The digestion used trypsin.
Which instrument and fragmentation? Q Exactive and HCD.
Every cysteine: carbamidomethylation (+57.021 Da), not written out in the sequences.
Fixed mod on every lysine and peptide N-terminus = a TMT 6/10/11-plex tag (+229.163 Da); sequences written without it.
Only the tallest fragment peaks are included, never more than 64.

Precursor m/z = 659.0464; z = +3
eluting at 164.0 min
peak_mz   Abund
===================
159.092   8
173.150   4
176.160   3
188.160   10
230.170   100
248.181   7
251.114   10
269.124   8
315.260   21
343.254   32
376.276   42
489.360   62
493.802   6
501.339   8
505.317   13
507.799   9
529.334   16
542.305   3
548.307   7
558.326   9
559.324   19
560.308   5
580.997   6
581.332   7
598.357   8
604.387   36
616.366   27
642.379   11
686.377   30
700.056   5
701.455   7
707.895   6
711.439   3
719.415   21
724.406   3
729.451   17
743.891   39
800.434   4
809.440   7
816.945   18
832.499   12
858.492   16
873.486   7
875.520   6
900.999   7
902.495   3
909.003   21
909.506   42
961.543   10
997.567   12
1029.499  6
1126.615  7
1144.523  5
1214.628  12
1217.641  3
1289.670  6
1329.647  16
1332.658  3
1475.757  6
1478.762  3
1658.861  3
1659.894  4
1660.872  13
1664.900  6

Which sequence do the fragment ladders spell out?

Given a precursor m/z of 659.0464 and a charge of 3+, the neutral mass equals 1974.117 Da.

In the y series, reading runs from the C-terminus and begins at water plus a proton (19.018):
y1 376.276: +357.258 = K(+229.16)
y2 489.360: +113.084 = L/I
y3 604.387: +115.027 = D
y4 719.415: +115.028 = D
y5 832.499: +113.084 = L/I
y6 961.543: +129.044 = E
From the last y ion to the intact peptide (MH+): 1013.58 = an unresolved gap

In the b series, reading runs from the N-terminus and begins at a proton (1.007):
b1 343.254: +342.247 = L/I with the terminal +229.16
b2 529.334: +186.080 = W
b3 616.366: +87.032 = S
b4 729.451: +113.085 = L/I
b5 858.492: +129.041 = E

Joining the ladders at b 858.492 and y 961.543: 156.10 = R

LWSLERELDDLK matches; calculated mass 1974.119 Da. Telling L from I takes more than these masses.

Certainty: 99%
Fragment matches: {"159.092": "imm. W", "230.170": "tag ion", "315.260": "a1", "343.254": "b1", "376.276": "y1", "489.360": "y2", "501.339": "a2", "507.799": "b6(2+)", "529.334": "b2", "559.324": "y7(2+)", "598.357": "b3-18", "604.387": "y3", "616.366": "b3", "686.377": "b9(2+)", "701.455": "a4", "711.439": "b4-18", "719.415": "y4", "729.451": "b4", "743.891": "b10(2+)", "800.434": "b11(2+)", "816.945": "y11(2+)", "832.499": "y5", "858.492": "b5", "961.543": "y6", "997.567": "b6-17", "1126.615": "b7-17"}